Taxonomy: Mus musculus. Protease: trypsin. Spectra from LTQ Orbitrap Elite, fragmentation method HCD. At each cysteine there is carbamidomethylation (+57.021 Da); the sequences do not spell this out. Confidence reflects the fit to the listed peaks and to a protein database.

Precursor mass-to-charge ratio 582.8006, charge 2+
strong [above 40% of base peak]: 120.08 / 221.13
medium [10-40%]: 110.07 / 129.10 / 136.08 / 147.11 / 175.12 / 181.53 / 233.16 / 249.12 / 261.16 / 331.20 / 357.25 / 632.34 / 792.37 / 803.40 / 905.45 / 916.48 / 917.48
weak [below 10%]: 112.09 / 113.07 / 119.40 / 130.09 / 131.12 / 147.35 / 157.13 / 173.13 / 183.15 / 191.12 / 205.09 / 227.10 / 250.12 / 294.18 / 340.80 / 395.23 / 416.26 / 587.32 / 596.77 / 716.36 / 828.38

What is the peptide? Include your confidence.
TFISYSATFK
Confidence in the match: 99%
Alternatives: none

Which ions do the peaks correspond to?
147.11 y1; 294.18 y2; 395.23 y3; 716.36 y6; 803.40 y7; 916.48 y8; 249.12 b2; 129.10 y1-H2O; 130.09 y1-NH3; 221.13 a2; 120.08 Imm-F; 136.08 Imm-Y; 917.48 y8 isotope
Another precursor seems to contribute: FLICTDVAAR/2 at m/z 583.31, with 175.12 y1; 261.16 b2; 416.26 y4; 632.34 y6; 792.37 y7; 905.45 y8